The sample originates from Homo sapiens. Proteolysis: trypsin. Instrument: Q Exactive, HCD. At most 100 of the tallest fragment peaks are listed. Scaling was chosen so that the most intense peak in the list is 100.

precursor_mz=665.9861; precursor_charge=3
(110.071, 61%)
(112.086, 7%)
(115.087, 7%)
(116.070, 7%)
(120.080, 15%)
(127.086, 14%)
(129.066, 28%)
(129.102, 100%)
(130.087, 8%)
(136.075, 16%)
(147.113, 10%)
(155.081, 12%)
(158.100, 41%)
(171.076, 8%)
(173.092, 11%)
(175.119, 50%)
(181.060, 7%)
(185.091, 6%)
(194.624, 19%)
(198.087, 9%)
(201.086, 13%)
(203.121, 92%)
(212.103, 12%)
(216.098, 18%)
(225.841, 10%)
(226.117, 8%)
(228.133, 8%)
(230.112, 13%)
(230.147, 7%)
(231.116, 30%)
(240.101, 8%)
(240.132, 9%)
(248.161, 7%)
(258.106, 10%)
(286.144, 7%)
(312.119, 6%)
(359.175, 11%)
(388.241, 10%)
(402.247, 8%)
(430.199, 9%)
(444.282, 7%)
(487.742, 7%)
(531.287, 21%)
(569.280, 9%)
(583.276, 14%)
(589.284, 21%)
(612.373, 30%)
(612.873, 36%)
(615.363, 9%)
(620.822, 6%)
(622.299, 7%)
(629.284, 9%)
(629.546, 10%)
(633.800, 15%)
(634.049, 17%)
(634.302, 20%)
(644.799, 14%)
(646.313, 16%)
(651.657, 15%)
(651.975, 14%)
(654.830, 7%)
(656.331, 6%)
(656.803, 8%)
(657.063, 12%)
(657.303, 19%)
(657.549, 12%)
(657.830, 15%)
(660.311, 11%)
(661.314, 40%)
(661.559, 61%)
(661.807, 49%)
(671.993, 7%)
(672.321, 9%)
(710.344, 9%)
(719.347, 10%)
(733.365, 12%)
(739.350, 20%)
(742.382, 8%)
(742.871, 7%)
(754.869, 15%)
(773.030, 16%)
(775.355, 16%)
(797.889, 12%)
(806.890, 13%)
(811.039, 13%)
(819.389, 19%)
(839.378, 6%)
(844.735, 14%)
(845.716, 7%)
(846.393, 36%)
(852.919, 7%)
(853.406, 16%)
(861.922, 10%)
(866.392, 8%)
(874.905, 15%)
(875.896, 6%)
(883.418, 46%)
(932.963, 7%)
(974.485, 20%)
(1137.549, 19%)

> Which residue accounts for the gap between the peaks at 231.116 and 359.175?
A difference of 128.059 is observed; it matches glutamine (Q), residue mass 128.059.

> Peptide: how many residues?
It contains 16 residues.

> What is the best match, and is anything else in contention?
#1 MVQEAEK[+43.0058]YKAEDEVQR | 90%

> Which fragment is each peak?
175.12 = y1+ | 402.25 = y3+ | 531.29 = y4+ | 646.31 = y5+ | 775.36 = y6+ | 846.39 = y7+ | 974.49 = y8+ | 487.74 = y8++ | 1137.55 = y9+ | 569.28 = y9++ | 654.83 = y10++ | 719.35 = y11++ | 754.87 = y12++ | 819.39 = y13++ | 883.42 = y14++ | 589.28 = y14+++ | 932.96 = y15++ | 231.12 = b2+ | 359.18 = b3+ | 430.20 = b7++ | 629.28 = y5-NH3+ | 710.34 = y11-H2O++ | 874.91 = y14-NH3++ | 203.12 = a2+ | 660.31 = precursor-NH3+++ | 112.09 = immonium R-NH3 | 136.08 = immonium Y